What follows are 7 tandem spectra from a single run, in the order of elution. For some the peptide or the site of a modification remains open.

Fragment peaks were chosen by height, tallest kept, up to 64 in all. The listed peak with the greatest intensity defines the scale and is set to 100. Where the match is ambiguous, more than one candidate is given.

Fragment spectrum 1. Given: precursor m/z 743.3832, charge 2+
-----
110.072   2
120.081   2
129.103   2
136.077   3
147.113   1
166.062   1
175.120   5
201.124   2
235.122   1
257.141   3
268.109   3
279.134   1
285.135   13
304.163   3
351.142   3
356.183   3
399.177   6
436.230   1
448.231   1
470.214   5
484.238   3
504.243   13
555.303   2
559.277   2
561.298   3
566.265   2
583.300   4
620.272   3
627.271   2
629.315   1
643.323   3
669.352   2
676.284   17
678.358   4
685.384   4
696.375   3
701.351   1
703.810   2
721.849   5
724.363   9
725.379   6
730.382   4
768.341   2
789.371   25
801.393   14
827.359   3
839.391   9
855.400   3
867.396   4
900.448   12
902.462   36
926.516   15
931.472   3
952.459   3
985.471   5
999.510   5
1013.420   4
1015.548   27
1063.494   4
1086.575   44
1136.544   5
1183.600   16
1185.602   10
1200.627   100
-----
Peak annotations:
mz,ion
175.120,y1 +R
304.163,y2 +E
504.243,y4 +AE
676.284,y6 +GD
789.371,y7 +L
902.462,y8 +L
1015.548,y9 +L
1086.575,y10 +A
1200.627,y11 +N
669.352,y12++ +H
285.135,b2 +FH
399.177,b3 +N
470.214,b4 +A
583.300,b5 +L
696.375,b6 +L
1183.600,y11-NH3
566.265,b5-NH3
257.141,a2
555.303,a5
436.230,int. HNAL
110.072,imm. H
120.081,imm. F
Shortlist: {"FHNALLLGDAEER as its M+1 isotope": "99%"}
Chemical formula: C65H101N19O21 | Intensity explained: 66% | Source protein: Coatomer alpha subunit, putative (BN1205_090650, B9QK32)

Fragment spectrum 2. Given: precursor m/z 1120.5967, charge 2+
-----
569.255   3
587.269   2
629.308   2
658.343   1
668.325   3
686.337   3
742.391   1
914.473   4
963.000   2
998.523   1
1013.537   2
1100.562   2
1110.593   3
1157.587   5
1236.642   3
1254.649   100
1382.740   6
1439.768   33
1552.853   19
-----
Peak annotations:
mz,ion
629.308,y5
742.391,y6 +L
914.473,y8 +TA
1013.537,y9 +V
1100.562,y10 +S
1157.587,y11 +G
1254.649,y12 +P
1382.740,y13 +K
1439.768,y14 +G
1552.853,y15 +L
963.000,y19++
998.523,y20++ +A
587.269,b6
686.337,b7 +V
1236.642,y12-H2O
569.255,b6-H2O
668.325,b7-H2O
658.343,a7
1110.593,parent-H2O++
Shortlist: {"ELATGDVLGKPGSVTALYFSGR as its M+2 isotope": "99%"}
Chemical formula: C100H160N26O32 | Intensity explained: 100%

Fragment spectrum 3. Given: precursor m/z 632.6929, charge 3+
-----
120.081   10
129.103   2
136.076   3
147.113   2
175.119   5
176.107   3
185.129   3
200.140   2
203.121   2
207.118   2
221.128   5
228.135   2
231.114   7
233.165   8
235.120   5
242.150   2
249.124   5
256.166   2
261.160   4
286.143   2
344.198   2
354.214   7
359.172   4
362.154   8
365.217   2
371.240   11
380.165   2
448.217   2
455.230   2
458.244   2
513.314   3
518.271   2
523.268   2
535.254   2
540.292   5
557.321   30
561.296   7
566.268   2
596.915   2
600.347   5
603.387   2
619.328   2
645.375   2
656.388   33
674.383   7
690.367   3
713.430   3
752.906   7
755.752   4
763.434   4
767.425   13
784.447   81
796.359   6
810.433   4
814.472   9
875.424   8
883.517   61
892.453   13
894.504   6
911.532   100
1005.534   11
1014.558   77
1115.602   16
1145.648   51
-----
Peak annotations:
mz,ion
175.119,y1 +R
513.314,y4 +PIQ
600.347,y5 +S
713.430,y6 +L
814.472,y7 +T
911.532,y8 +P
1145.648,y10 +PH
261.160,b2 +FL
894.504,y8-NH3
752.906,y13-NH3++
233.165,a2
120.081,imm. F
Shortlist: {"FLIQTFPHPTLSPIQR as its M+1 isotope": "99%"}
Chemical formula: C90H139N23O22 | Intensity explained: 30%

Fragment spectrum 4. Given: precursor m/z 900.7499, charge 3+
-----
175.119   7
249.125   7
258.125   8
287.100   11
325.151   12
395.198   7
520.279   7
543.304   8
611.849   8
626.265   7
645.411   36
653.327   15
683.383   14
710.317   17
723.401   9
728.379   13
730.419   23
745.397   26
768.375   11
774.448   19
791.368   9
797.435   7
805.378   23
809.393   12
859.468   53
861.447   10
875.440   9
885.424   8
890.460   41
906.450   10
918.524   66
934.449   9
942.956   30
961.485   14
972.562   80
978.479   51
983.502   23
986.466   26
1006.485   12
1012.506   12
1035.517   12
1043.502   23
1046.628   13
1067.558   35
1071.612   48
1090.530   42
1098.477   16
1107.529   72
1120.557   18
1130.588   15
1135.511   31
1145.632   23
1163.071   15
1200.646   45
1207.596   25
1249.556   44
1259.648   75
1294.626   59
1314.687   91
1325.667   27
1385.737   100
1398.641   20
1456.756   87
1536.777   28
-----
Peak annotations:
mz,ion
175.119,y1 +R
645.411,y5
774.448,y6 +E
1145.632,y9 +NKE
942.956,y15++
978.479,y16++ +A
287.100,b3 +DGN
934.449,y15-NH3++
Shortlist: {"DGNAEGAEAFDSFENNKEEPLFLR as its M+1 isotope": "85%"}
Chemical formula: C117H171N31O43 | Intensity explained: 11% | Source protein: E3 ubiquitin-protein ligase listerin (BN1205_081430, B9QEV3)

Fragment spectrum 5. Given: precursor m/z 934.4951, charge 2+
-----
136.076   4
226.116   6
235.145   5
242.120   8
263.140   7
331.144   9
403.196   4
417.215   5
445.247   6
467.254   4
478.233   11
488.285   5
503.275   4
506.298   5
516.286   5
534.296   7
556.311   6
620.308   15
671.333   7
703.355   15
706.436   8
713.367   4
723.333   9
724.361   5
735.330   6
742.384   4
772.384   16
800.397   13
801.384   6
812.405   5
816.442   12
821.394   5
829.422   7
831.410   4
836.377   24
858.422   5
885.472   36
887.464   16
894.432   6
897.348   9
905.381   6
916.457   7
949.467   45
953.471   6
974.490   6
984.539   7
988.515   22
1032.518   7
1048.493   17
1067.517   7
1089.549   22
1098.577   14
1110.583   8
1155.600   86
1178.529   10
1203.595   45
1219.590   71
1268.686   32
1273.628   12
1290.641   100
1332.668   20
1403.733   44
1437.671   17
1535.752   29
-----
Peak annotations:
mz,ion
478.233,y4
620.308,y6 +AA
735.330,y7 +D
836.377,y8 +T
949.467,y9 +L
1219.590,y12 +GNV
1332.668,y13 +I
263.140,b2 +VY
534.296,b5 +ASL
556.311,y6-CH4SO
671.333,y7-CH4SO
772.384,y8-CH4SO
885.472,y9-CH4SO
984.539,y10-CH4SO
1098.577,y11-CH4SO
1155.600,y12-CH4SO
1268.686,y13-CH4SO
403.196,b4-H2O
516.286,b5-H2O
235.145,a2
506.298,a5
136.076,imm. Y
Shortlist: {"VYASLIGNVLTDAASM[Oxidation]PK as its M+2 isotope": "90%"}
Chemical formula: C82H136N20O27S | Intensity explained: 44% | Source protein: Probable ATP-dependent 6-phosphofructokinase (BN1205_090400, B6KFH7)

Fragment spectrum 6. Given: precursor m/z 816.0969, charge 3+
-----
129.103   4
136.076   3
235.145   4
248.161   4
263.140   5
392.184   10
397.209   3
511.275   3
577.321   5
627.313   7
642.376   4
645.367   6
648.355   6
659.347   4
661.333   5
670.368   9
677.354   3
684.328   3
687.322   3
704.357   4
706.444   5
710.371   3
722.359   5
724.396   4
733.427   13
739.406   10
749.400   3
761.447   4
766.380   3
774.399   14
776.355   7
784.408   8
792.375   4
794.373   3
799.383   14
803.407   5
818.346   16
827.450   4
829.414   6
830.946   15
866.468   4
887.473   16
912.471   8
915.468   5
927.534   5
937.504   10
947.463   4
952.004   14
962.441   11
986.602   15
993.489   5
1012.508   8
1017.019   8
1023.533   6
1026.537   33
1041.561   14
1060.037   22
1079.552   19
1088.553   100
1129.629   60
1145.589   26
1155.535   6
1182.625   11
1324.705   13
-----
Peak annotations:
mz,ion
248.161,y2 +TK
577.321,y5 +SLE
648.355,y6 +A
761.447,y7 +L
659.347,y12++
774.399,y14++ +TE
830.946,y15++ +L
887.473,y16++ +L
952.004,y17++ +E
1060.037,y19++ +SE
1088.553,y20++ +G
1079.552,y20-H2O++
1026.537,b20-NH3++
129.103,a2
Shortlist: {"GVLGSEELLTERDEGVLASLETK as its M+1 isotope": "99%"}
Chemical formula: C104H177N27O40 | Intensity explained: 39% | Source protein: Transcription initiation factor TFIID (BN1205_100130, A0A125YXR6)

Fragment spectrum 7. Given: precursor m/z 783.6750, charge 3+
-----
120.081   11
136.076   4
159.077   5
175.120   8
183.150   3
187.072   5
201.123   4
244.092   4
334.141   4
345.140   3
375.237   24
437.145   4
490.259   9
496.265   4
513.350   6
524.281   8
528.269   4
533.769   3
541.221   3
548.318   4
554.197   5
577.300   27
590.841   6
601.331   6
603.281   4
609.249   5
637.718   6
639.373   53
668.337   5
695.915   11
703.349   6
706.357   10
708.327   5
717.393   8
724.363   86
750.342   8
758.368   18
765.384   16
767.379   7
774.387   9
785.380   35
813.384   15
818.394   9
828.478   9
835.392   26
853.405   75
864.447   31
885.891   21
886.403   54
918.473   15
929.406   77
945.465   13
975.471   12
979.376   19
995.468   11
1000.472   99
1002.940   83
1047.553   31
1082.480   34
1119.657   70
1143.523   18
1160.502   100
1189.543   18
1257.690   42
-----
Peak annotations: no ion series assigned
Shortlist: not identified

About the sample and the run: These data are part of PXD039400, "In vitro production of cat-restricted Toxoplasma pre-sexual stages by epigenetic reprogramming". Species in the dataset: Homo sapiens and Toxoplasma gondii RH. Sample conditions: strain: RH AP2XII-1 mAID / AP2XI-2 mAID; material: infected human foreskin fibroblast cells; genotype: AP2XII-1 and AP2XI-2 conditional double knockdown (auxin-inducible degron); treatment: indole-3-acetic acid (AP2 depletion); time: 48 h; medium: DMEM with 10% fetal bovine serum. Proteins were cut into peptides with trypsin. Source instrument: Q Exactive HF.